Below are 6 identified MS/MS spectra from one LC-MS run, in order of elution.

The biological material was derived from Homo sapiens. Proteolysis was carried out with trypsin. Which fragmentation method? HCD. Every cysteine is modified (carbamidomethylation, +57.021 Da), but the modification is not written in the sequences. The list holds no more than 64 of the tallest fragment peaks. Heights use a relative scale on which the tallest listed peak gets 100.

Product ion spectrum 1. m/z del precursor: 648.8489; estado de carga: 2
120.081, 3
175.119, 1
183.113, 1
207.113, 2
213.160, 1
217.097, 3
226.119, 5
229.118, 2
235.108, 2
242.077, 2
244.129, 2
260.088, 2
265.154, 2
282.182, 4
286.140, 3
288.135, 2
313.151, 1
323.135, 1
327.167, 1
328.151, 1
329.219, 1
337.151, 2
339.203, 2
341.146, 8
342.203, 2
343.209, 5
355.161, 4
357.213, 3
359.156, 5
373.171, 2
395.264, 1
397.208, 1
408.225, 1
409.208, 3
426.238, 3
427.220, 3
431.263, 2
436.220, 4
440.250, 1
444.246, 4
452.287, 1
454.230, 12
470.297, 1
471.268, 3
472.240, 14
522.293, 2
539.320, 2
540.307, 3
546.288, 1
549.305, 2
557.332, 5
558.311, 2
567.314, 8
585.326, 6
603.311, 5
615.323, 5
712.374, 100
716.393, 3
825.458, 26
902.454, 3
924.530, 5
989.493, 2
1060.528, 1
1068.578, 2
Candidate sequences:
1) LN[+0.9840]GSVLPGSGAPAR, almost certain
Measured neutral mass: 1295.683 Da
Annotated peaks: 175.119 [y1], 213.160 [int. VL], 226.119 [int. GAP], 229.118 [b2], 242.077 [int. N[+0.9840]GS-H2O], 244.129 [int. GSV], 260.088 [int. N[+0.9840]GS], 286.140 [b3], 313.151 [int. SGAP], 343.209 [y3], 355.161 [b4-H2O], 357.213 [int. GSVL], 359.156 [int. N[+0.9840]GSV], 373.171 [b4], 444.246 [a5], 454.230 [b5-H2O], 471.268 [y5], 472.240 [b5], 557.332 [a6], 567.314 [b6-H2O], 585.326 [b6], 615.323 [y7], 712.374 [y8], 825.458 [y9], 924.530 [y10], 1068.578 [y12]

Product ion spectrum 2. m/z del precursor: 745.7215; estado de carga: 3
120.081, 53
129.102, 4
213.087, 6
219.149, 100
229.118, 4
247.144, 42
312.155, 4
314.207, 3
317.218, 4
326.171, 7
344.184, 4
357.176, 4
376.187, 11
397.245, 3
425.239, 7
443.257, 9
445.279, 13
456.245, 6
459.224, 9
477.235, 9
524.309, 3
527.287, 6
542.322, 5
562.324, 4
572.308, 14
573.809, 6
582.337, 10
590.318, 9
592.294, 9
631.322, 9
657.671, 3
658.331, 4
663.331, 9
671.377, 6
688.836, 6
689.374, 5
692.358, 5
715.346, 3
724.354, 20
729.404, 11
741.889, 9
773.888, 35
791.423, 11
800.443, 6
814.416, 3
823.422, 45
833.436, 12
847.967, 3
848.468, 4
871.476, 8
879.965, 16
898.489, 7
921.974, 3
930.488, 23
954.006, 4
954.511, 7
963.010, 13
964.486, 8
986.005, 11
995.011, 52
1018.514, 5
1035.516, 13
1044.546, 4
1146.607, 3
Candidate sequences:
1) FVETLVVADDKM[+15.9949]AAFHGAGLK, almost certain
Measured neutral mass: 2234.143 Da
Annotated peaks: 120.081 [imm(F)], 129.102 [y1-H2O], 219.149 [a2], 229.118 [int. VE], 247.144 [b2], 314.207 [int. TLV], 317.218 [y3], 326.171 [int. ETL-H2O], 344.184 [int. ETL], 376.187 [b3], 445.279 [y5], 459.224 [b4-H2O], 477.235 [b4], 562.324 [a5], 572.308 [b5-H2O], 573.809 [y11 2+], 582.337 [y6], 590.318 [b5], 631.322 [y12 2+], 671.377 [b6-H2O], 688.836 [y13 2+], 692.358 [y14-CH4SO 2+], 715.346 [y14-H2O 2+], 724.354 [y14 2+], 729.404 [y7], 741.889 [y15-CH4SO 2+], 773.888 [y15 2+], 791.423 [y16-CH4SO 2+], 800.443 [y8], 814.416 [y16-H2O 2+], 823.422 [y16 2+], 847.967 [y17-CH4SO 2+], 848.468 [y17-CH4SO 2+ M+1], 871.476 [y9], 879.965 [y17 2+], 898.489 [y18-CH4SO 2+], 921.974 [y18-NH3 2+], 930.488 [y18 2+], 954.511 [y10-CH4SO], 963.010 [y19-CH4SO 2+], 986.005 [y19-H2O 2+], 995.011 [y19 2+], 1018.514 [y10], 1044.546 [y20 2+], 1146.607 [y11]

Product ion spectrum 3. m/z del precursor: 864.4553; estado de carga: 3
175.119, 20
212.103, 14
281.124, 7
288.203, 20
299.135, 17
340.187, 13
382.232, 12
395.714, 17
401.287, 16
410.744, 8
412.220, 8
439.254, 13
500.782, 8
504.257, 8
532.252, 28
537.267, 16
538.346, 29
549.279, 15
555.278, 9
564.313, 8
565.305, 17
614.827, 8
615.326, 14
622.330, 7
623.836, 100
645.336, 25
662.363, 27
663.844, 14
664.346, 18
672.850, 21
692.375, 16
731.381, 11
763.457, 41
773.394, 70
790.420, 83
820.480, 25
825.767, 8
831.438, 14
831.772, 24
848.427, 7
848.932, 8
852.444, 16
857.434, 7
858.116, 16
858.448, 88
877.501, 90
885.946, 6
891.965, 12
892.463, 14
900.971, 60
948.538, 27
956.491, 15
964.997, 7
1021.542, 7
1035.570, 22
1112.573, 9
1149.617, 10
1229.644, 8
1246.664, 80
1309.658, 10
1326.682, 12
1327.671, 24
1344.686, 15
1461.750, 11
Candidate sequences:
1) [+42.0106]-GAELHLQPLEGGTPNSAGGPGAHILR, highly likely
Measured neutral mass: 2590.344 Da
Annotated peaks: 175.119 [y1], 212.103 [int. PN], 281.124 [int. PNS-H2O], 288.203 [y2], 299.135 [int. PNS], 340.187 [int. PLE], 382.232 [y7 2+], 401.287 [y3], 410.744 [y8 2+], 439.254 [y9 2+], 532.252 [b5-H2O], 538.346 [y4], 555.278 [int. PLEGGT], 614.827 [y13-H2O 2+], 615.326 [y13-NH3 2+], 623.836 [y13 2+], 645.336 [b6-H2O], 731.381 [y16 2+], 763.457 [y7], 773.394 [b7-H2O], 820.480 [y8], 831.438 [y25 3+], 831.772 [y25 3+ M+1], 852.444 [y18 2+], 858.448 [precursor-H2O 3+], 877.501 [y9], 891.965 [y19-H2O 2+], 892.463 [y19-NH3 2+], 900.971 [y19 2+], 948.538 [y10], 956.491 [y20-NH3 2+], 964.997 [y20 2+], 1021.542 [y21 2+], 1035.570 [y11], 1112.573 [b10-H2O], 1149.617 [y12], 1229.644 [y13-NH3], 1246.664 [y13], 1327.671 [b13-H2O], 1461.750 [y16]

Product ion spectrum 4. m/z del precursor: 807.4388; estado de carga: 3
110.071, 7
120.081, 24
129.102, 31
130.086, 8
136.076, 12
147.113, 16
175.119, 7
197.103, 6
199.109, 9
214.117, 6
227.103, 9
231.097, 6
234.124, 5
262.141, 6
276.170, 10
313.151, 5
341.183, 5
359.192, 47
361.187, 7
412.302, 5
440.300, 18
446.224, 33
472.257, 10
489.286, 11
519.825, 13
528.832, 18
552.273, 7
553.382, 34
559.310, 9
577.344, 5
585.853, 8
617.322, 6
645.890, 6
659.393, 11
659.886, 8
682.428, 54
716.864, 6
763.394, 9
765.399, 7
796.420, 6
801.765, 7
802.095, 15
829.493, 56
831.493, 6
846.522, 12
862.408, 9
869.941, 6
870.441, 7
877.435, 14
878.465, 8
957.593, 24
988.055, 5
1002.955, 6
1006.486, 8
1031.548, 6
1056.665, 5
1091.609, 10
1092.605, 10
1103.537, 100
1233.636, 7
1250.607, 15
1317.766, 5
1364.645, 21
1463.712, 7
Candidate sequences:
1) GRLIIEFKVNFPENGFLSPDK, almost certain
Measured neutral mass: 2419.295 Da
Annotated peaks: 120.081 [imm(F)], 129.102 [y1-H2O], 130.086 [y1-NH3], 147.113 [y1], 197.103 [b2-NH3], 199.109 [int. PE-CO], 214.117 [int. VN], 227.103 [int. PE], 262.141 [y2], 276.170 [int. FK], 341.183 [y3-H2O], 359.192 [y3], 361.187 [int. VNF], 412.302 [a4], 440.300 [b4], 446.224 [y4], 489.286 [int. FKVN], 519.825 [b9-H2O 2+], 528.832 [b9 2+], 552.273 [y10 2+], 553.382 [b5], 559.310 [y5], 577.344 [b10-NH3 2+], 585.853 [b10 2+], 659.393 [b11 2+], 682.428 [b6], 763.394 [y7], 796.420 [y14 2+], 801.765 [precursor-NH3 3+], 802.095 [precursor-NH3 3+ M+1], 829.493 [b7], 869.941 [y15 2+], 870.441 [y15 2+ M+1], 877.435 [y8], 957.593 [b8], 988.055 [b17 2+], 1006.486 [y9], 1031.548 [b18 2+], 1056.665 [b9], 1103.537 [y10], 1250.607 [y11], 1317.766 [b11], 1364.645 [y12], 1463.712 [y13]

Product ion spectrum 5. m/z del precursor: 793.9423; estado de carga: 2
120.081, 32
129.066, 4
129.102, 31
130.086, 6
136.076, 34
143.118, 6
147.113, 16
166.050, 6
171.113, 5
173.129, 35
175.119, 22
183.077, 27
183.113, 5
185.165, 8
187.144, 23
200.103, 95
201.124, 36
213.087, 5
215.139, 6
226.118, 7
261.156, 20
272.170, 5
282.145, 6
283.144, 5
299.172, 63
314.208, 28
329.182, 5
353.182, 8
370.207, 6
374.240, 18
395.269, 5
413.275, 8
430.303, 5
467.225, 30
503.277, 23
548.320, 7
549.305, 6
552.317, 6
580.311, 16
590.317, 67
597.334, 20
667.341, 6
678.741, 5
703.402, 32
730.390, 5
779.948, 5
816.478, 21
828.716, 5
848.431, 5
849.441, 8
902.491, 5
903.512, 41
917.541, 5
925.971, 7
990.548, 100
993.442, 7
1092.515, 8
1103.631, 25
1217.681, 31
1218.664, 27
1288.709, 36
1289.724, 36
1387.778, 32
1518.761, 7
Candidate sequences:
1) AQVANLSSLLSELNK, almost certain
Measured neutral mass: 1585.870 Da
Annotated peaks: 129.102 [y1-H2O], 130.086 [y1-NH3], 143.118 [int. VA-CO], 147.113 [y1], 171.113 [int. VA], 173.129 [int. LS-CO], 183.077 [b2-NH3], 183.113 [int. LS-H2O], 200.103 [b2], 201.124 [int. LS], 261.156 [y2], 282.145 [b3-NH3], 299.172 [b3], 314.208 [int. SLL], 353.182 [b4-NH3], 370.207 [b4], 374.240 [y3], 467.225 [b5-NH3], 503.277 [y4], 552.317 [y10 2+], 580.311 [b6-NH3], 590.317 [y5], 597.334 [b6], 667.341 [b7-NH3], 703.402 [y6], 816.478 [y7], 903.512 [y8], 990.548 [y9], 1103.631 [y10], 1217.681 [y11], 1288.709 [y12], 1289.724 [y12 M+1], 1387.778 [y13]

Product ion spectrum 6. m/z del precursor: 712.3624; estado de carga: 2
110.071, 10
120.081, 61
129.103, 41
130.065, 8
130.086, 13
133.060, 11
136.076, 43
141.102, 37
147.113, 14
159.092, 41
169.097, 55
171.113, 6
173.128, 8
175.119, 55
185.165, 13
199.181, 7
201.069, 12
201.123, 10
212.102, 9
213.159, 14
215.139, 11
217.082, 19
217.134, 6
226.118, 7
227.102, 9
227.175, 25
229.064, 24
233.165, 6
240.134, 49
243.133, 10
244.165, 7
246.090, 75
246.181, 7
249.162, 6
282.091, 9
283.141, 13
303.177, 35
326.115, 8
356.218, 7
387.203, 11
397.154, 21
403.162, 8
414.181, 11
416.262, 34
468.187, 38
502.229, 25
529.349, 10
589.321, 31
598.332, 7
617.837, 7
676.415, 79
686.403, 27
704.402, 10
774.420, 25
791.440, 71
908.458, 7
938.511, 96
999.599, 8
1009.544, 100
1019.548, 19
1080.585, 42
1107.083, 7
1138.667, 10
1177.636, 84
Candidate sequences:
1) MNPAAFDFLLQR via the M+1 peak, highly likely
Measured neutral mass: 1422.710 Da (M+1 peak)
Annotated peaks: 120.081 [imm(F)], 141.102 [int. PA-CO], 169.097 [int. PA], 175.119 [y1], 199.181 [int. LL-CO], 212.102 [int. NP], 227.175 [int. LL], 229.064 [b2-NH3], 240.134 [int. PAA], 246.090 [b2], 283.141 [int. NPA], 303.177 [y2], 326.115 [b3-NH3], 387.203 [int. PAAF], 397.154 [b4-NH3], 414.181 [b4], 416.262 [y3], 468.187 [b5-NH3], 502.229 [int. PAAFD], 529.349 [y4], 589.321 [y10 2+], 676.415 [y5], 774.420 [y6-NH3], 791.440 [y6], 938.511 [y7], 1009.544 [y8], 1080.585 [y9], 1177.636 [y10]